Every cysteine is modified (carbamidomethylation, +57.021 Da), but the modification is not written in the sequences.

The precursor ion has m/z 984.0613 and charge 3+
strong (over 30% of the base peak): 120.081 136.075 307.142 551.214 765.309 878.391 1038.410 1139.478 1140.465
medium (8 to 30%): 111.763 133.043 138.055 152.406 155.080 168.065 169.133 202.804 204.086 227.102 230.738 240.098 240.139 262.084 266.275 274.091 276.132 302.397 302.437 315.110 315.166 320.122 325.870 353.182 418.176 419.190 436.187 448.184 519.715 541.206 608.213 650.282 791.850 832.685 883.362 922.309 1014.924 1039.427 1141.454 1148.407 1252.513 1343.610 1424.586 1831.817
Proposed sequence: DGFQCGPCPEGYTGN[Deamidated]GITCIDVDECK
Est. probability: 0.90
Mods: deamidation on N15 | Mass error: +2.0 ppm | Explained intensity: 65% | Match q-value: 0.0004 | Protein match: Thrombospondin-4 (THBS4, P35443) | Protein's organism: Homo sapiens | Neutral mass: 2949.162 Da | Stretches of unproven order: D1-F3, G6-C8, P9-E10, G11-Y12, T13-G14, N15-I17, C25-K26
Fragment annotation: 307.142 y2, 436.187 y3, 551.214 y4, 650.282 y5, 765.309 y6, 878.391 y7, 1038.410 y8, 519.715 y8^2, 1139.478 y9, 1424.586 y12, 791.850 y14^2, 1014.924 y18^2, 320.122 b3, 448.184 b4, 608.213 b5, 922.309 b8, 1148.407 b10, 418.176 y3-18, 155.080 int. GP, 227.102 int. PE, 262.084 int. TC, 276.132 int. FQ, 315.110 int. CGP, 541.206 int. PCPEG, 120.081 imm. F, 133.043 imm. C(cam), 136.075 imm. Y

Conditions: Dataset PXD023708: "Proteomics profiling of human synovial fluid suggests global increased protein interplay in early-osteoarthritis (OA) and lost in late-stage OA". Sampled organism(s): Homo sapiens. Sample details: material: synovial fluid; clinical group: knee osteoarthritis. The protein sample was treated with trypsin for digestion. The instrument in this experiment was Q Exactive HF-X; ions were fragmented by HCD.